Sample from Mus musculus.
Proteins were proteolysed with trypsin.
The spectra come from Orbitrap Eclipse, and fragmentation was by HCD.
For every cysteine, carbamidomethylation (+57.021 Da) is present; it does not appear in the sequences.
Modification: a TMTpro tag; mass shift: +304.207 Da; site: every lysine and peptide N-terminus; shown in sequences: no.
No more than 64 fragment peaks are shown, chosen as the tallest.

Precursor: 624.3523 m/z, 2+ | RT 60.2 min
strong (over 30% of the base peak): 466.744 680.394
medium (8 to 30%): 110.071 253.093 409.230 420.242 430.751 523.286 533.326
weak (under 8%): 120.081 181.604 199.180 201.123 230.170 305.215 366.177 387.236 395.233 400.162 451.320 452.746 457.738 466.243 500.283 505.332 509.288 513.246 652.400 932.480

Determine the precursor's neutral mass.
1246.690 Da, obtained as 2 × (m/z − 1.00728).

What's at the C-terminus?
It is alanine (A).

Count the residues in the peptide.
8 amino acid residues.

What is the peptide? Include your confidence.
DIFHDLIA, good, 95%

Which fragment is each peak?
b5++: 466.744
b3: 680.394
H immonium: 110.071
b4++: 409.230
b2: 533.326
b1: 420.242
int(HD): 253.093
b6++: 523.286
a3: 652.400
int(FHD): 400.162
F immonium: 120.081
b5: 932.480
int(IFHD): 513.246
b5-H2O++: 457.738
a2: 505.332
int(HDL): 366.177
whole tag: 305.215

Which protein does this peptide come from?
SLIT-ROBO Rho GTPase-activating protein 2 (Srgap2, Q91Z67), residues 580 to 587.